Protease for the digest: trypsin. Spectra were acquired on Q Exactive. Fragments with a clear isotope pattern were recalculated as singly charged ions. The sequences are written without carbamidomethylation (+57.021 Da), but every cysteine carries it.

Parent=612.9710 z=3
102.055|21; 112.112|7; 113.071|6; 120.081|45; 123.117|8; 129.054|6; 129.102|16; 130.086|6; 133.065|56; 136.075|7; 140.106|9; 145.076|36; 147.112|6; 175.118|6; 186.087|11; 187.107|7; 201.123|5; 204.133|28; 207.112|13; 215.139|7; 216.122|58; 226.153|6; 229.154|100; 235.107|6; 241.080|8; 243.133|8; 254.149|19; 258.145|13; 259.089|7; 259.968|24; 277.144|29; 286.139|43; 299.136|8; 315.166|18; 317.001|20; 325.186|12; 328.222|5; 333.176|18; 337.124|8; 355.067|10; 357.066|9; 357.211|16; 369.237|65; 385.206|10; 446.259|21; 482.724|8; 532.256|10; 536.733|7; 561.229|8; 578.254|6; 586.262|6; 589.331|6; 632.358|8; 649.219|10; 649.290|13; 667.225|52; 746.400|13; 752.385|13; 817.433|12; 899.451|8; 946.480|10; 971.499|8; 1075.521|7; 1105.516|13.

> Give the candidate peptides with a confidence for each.
1. FSSAANALEEANSVIEGK [high]

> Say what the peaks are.
120.081 [F immonium]; 204.133 [y2]; 446.259 [y4]; 102.055 [E immonium]; 333.176 [y3]; 315.166 [y3-H2O]; 129.102 [y1-H2O]; 649.290 [b7]; 746.400 [y7]; 207.112 [a2]; 817.433 [y8]; 946.480 [y9]; 632.358 [y6]; 561.229 [b6-NH3]; 1075.521 [y10]; 187.107 [y2-NH3]; 578.254 [b6]; 130.086 [y1-NH3]; 147.112 [y1]; 235.107 [b2]

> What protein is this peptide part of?
Nucleolar protein 58 (DASC09_049470, A0AAV5QSQ8, Saccharomycopsis crataegensis), residues 50 to 67.

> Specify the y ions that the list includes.
y1, y2, y3, y4, y6, y7, y8, y9 and y10.

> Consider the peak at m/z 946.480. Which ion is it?
At m/z 946.480 the ion is y9, which denotes the last 9 residues (EANSVIEGK), charge 1+.